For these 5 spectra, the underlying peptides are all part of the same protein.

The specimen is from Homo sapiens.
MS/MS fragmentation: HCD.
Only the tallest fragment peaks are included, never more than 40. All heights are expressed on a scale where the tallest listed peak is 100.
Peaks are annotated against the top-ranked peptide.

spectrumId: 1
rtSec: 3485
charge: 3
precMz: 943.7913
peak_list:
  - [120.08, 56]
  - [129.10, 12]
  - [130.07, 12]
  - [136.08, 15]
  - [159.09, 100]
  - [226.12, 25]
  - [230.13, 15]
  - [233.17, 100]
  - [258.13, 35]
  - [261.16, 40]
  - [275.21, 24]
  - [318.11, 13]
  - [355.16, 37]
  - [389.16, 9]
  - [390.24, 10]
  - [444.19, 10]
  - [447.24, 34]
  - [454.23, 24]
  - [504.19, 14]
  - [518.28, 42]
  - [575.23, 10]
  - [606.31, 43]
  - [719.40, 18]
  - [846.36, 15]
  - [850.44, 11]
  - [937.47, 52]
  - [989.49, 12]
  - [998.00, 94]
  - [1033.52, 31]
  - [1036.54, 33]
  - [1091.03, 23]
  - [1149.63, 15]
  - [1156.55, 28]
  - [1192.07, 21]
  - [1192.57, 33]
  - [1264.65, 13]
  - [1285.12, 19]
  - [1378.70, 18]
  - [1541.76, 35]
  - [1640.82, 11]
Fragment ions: 120.08 is immonium F, 129.10 is y(1)-18, 136.08 is immonium Y, 159.09 is immonium W, 226.12 is PQ internal, 230.13 is WA-28 internal, 233.17 is a(2), 258.13 is WA internal, 261.16 is b(2), 275.21 is y(2), 318.11 is AMD internal, 355.16 is PQE internal, 390.24 is y(3), 447.24 is b(3), 454.23 is PQEV internal, 504.19 is WAMD internal, 518.28 is b(4), 606.31 is y(5), 719.40 is y(6), 850.44 is y(7), 937.47 is y(8), 989.49 is y(17)-17(2+), 998.00 is y(17)(2+), 1033.52 is y(18)(2+), 1036.54 is y(9), 1091.03 is y(19)(2+), 1149.63 is y(10), 1156.55 is y(20)(2+), 1192.07 is y(21)(2+), 1192.57 is y(21)(2+) 13C, 1264.65 is y(11), 1285.12 is y(22)(2+), 1378.70 is y(12), 1541.76 is y(13), 1640.82 is y(14)
Call: FIWAMDAPQEVYNDIVSMISEDKK
Chance of being right: 0.99
Other possibilities: -

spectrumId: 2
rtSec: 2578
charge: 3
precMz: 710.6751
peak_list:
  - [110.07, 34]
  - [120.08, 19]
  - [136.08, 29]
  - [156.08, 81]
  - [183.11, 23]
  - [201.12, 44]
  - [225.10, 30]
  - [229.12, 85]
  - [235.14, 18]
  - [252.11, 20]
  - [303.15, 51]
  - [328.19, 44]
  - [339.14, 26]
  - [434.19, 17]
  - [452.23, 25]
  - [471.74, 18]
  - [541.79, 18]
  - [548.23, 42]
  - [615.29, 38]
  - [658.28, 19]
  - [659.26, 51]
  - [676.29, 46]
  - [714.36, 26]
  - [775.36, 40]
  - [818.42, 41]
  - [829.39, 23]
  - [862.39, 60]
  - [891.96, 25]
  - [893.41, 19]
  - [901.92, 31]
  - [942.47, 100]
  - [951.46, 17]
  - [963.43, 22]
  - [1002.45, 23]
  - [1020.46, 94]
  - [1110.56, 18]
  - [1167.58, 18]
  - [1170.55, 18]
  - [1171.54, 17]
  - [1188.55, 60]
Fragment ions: 110.07 is immonium H, 120.08 is immonium F, 136.08 is immonium Y, 156.08 is y(1), 201.12 is a(2), 225.10 is SH internal, 229.12 is b(2), 252.11 is HN internal, 303.15 is y(2), 328.19 is b(3), 339.14 is SHN internal, 434.19 is y(3), 452.23 is LSHN internal, 471.74 is b(8)(2+), 548.23 is y(4), 659.26 is y(5)-17, 676.29 is y(5), 775.36 is y(6), 862.39 is y(7), 893.41 is y(16)-17(2+), 901.92 is y(16)(2+), 942.47 is b(8), 951.46 is y(17)(2+), 963.43 is y(8), 1002.45 is y(9)-18, 1020.46 is y(9), 1110.56 is b(10), 1167.58 is b(11), 1188.55 is y(11)
Call: LDVYLSHNPAGTSVQNMFH
Chance of being right: 0.99
Other possibilities: -

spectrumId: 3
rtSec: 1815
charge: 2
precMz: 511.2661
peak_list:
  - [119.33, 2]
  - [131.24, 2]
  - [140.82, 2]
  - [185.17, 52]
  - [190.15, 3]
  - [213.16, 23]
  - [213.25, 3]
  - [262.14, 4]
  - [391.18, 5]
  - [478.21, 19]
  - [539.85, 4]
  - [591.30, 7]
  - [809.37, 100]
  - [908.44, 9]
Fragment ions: 185.17 is a(2), 213.16 is b(2), 262.14 is y(2), 391.18 is y(3), 478.21 is y(4), 591.30 is y(5), 809.37 is y(7), 908.44 is y(8)
Call: IVSMISEDK
Chance of being right: 0.99
Other possibilities: -

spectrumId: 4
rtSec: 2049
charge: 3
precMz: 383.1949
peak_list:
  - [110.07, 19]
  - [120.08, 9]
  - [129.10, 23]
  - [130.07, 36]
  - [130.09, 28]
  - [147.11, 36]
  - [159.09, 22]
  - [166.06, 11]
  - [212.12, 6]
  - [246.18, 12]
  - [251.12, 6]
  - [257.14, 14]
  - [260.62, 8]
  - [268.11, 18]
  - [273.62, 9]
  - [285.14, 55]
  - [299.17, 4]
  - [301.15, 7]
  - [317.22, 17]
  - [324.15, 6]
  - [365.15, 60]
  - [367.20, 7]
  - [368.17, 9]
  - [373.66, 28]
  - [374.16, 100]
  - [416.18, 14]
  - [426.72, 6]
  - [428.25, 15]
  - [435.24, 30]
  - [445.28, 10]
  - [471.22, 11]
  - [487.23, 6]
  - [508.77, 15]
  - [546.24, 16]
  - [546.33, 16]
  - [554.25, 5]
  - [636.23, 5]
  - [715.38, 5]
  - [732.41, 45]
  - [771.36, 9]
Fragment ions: 110.07 is immonium H, 120.08 is immonium F, 129.10 is y(1)-18, 130.09 is y(1)-17, 147.11 is y(1), 159.09 is immonium W, 246.18 is y(2), 251.12 is a(2), 257.14 is FH-28 internal, 285.14 is FH internal, 299.17 is QAV internal, 301.15 is TQA internal, 317.22 is y(3), 324.15 is HW internal, 416.18 is b(3), 426.72 is y(7)-17(2+), 428.25 is y(4)-17, 435.24 is y(7)(2+), 445.28 is y(4), 471.22 is FHW internal, 487.23 is WTQA internal, 508.77 is y(8)(2+), 546.33 is y(5), 715.38 is y(6)-17, 732.41 is y(6)
Call: MFHWTQAVK
Chance of being right: 0.99
Other possibilities: -

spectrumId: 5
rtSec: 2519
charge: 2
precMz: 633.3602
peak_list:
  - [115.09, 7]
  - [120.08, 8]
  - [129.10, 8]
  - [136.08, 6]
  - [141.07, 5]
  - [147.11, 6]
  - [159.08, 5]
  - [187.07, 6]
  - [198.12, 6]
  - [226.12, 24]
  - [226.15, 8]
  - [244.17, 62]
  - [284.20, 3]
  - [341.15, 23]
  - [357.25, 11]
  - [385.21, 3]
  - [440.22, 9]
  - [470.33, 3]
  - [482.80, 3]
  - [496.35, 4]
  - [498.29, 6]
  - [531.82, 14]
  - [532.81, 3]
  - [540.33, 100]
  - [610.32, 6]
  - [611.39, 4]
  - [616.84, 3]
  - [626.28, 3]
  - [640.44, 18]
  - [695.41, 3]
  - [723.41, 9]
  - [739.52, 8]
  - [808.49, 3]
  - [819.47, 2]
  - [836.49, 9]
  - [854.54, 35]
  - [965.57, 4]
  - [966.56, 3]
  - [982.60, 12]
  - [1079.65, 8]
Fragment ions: 129.10 is y(1)-18, 147.11 is y(1), 159.08 is a(2), 187.07 is b(2), 198.12 is PQ-28 internal, 226.12 is PQ internal, 226.15 is y(2)-18, 244.17 is y(2), 284.20 is GLL internal, 341.15 is DPQ internal, 357.25 is y(3), 385.21 is DVGL internal, 440.22 is PQDV internal, 470.33 is y(4), 482.80 is y(9)-18(2+), 531.82 is y(10)-17(2+), 540.33 is y(10)(2+), 610.32 is PQDVGL internal, 626.28 is b(6), 640.44 is y(6), 854.54 is y(8), 965.57 is y(9)-17, 982.60 is y(9), 1079.65 is y(10)
Call: ADPQDVGLLLPK
Chance of being right: 0.99
Other possibilities: -

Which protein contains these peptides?
Gastric triacylglycerol lipase (LIPF, P07098).

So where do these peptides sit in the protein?
LDVYLSHNPAGTSVQNMFH (275-293), MFHWTQAVK (291-299), ADPQDVGLLLPK (346-357), FIWAMDAPQEVYNDIVSMISEDKK (375-398), IVSMISEDK (389-397).

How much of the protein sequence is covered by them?
Residue count: 61 covered of 398 total (15%).